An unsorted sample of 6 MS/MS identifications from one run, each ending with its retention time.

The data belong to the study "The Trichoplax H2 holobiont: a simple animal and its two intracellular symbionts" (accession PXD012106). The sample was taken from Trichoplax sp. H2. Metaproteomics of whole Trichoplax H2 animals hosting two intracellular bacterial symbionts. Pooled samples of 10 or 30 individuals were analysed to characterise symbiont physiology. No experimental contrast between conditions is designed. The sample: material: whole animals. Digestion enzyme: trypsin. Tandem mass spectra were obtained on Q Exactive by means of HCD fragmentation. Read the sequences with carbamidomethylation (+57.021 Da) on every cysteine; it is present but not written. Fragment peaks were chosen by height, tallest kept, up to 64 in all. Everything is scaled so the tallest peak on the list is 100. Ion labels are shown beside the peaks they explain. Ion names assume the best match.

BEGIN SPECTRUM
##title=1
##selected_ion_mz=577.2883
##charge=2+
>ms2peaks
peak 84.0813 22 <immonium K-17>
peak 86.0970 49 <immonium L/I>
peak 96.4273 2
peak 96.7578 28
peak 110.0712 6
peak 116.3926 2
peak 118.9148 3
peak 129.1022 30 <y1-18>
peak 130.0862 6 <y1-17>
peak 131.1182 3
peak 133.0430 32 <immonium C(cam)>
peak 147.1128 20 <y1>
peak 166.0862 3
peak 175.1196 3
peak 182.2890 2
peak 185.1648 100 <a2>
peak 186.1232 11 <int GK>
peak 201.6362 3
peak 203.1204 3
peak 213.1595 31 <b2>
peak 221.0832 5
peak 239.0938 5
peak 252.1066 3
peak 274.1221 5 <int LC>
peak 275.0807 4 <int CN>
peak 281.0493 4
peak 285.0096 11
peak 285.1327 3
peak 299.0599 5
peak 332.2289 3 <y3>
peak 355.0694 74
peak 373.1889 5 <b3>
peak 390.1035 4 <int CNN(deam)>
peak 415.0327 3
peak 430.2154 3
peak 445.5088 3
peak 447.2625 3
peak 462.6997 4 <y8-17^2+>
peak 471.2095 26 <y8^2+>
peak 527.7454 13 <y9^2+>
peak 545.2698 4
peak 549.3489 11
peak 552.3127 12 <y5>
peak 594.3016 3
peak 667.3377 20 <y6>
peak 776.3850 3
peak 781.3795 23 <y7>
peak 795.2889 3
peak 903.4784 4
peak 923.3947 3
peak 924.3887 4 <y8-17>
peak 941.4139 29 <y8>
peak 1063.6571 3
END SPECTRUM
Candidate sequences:
- VLCNN(deam)GYGKK: 99%
Retention time: 41.4 min

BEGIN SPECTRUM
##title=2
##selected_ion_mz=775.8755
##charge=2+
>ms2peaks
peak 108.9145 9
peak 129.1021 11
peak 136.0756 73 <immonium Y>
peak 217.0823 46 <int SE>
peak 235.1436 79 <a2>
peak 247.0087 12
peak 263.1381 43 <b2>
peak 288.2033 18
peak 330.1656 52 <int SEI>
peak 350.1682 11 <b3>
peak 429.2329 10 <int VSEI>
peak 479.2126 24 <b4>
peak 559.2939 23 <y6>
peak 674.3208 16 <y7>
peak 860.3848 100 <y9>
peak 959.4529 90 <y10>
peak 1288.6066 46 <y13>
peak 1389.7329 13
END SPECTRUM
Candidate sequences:
- YVSEIVGEN(deam)GAANAR: 99%
Retention time: 122.8 min

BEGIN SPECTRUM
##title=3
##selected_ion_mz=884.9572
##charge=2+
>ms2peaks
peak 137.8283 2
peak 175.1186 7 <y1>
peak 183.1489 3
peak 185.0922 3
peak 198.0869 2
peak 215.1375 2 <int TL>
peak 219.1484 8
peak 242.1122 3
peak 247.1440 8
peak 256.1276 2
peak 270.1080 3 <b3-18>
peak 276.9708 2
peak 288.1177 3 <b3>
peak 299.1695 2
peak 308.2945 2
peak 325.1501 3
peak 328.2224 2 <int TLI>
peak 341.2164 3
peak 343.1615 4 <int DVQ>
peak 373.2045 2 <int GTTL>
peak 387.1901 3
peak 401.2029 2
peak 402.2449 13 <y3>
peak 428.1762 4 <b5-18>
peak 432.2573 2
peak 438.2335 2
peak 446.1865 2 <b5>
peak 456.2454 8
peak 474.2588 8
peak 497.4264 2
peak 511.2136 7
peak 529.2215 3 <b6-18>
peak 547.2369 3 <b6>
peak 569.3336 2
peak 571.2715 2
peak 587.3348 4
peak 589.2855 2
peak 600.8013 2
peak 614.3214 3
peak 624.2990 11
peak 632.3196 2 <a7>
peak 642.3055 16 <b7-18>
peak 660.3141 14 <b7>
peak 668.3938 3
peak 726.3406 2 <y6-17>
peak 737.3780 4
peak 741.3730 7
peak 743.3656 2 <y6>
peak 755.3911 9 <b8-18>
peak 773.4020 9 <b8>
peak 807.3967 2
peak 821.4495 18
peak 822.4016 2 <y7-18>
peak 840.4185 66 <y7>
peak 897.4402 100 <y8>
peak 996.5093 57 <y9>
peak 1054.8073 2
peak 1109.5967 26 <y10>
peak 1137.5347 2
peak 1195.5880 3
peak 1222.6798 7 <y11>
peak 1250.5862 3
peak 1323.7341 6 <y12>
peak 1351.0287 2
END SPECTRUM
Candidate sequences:
- ADTGTTLIVGPPEDVQR: 99%
Retention time: 197.8 min

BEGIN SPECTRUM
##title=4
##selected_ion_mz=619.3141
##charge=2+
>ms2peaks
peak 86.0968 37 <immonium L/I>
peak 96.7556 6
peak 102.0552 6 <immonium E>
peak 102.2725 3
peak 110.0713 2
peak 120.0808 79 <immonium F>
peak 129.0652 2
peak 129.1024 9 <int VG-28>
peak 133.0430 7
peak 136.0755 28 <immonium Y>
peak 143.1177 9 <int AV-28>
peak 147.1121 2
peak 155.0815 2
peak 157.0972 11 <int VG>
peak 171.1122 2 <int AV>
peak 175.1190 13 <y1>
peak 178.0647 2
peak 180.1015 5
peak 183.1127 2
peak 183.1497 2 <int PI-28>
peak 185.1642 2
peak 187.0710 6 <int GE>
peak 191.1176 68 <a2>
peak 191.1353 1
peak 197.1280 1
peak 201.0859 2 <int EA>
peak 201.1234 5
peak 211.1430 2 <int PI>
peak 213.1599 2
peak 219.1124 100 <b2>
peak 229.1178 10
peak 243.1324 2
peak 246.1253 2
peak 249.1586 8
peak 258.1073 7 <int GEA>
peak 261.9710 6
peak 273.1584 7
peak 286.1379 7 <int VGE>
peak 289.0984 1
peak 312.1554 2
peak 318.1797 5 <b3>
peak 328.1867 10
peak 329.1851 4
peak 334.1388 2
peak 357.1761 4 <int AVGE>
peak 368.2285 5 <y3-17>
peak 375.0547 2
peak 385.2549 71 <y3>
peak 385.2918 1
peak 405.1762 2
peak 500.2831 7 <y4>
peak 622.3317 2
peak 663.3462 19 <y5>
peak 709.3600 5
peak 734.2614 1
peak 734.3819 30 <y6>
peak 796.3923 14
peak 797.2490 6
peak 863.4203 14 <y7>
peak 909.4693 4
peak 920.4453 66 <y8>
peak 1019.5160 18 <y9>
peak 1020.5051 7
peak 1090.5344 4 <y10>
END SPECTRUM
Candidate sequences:
- FAVGEAYN(deam)PIR: 99%
Retention time: 193.1 min

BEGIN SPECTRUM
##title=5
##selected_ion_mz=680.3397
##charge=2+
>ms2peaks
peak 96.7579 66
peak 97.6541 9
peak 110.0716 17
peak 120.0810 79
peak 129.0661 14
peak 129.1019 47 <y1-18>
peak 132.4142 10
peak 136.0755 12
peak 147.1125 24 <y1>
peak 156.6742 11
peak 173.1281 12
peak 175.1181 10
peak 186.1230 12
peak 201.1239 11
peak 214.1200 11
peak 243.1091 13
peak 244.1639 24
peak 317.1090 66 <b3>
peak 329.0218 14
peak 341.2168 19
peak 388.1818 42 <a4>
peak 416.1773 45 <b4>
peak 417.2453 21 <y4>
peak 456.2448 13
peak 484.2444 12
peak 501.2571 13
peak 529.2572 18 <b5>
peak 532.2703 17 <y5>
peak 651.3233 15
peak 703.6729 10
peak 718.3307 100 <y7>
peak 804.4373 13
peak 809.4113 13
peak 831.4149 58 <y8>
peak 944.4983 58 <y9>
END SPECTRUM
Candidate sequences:
- SDNVLLGEN(deam)GNVK: 98%
Retention time: 135.8 min

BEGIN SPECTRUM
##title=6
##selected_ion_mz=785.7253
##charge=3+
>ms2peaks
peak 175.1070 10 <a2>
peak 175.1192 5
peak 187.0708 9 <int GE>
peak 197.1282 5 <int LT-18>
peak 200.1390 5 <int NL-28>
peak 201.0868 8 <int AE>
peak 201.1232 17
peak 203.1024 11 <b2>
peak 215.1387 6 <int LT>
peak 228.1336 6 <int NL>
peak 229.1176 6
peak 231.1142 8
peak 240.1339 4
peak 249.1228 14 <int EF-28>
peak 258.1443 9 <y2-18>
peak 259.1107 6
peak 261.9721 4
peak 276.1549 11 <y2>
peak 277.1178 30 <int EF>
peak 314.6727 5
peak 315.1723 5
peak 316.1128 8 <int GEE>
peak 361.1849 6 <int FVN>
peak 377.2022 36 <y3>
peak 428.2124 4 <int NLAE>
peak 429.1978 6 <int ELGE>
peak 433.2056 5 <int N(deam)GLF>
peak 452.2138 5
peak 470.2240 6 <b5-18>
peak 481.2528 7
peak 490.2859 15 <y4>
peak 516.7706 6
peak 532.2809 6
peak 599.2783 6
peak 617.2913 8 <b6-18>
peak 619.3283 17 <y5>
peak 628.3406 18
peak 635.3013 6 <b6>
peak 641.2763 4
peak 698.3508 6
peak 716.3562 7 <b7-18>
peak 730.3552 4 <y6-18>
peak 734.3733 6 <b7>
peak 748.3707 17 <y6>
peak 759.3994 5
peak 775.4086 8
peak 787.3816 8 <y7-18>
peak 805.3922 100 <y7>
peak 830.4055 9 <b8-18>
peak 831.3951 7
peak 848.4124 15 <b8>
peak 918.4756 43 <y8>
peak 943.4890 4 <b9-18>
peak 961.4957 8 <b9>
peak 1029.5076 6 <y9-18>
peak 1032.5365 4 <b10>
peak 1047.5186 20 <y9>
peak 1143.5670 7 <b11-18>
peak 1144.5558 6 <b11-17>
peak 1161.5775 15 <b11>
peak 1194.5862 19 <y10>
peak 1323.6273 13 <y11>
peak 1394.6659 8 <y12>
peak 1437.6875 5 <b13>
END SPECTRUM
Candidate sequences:
- TTN(deam)GLFVNLAEFELGEELTEK: 95%
Retention time: 405.7 min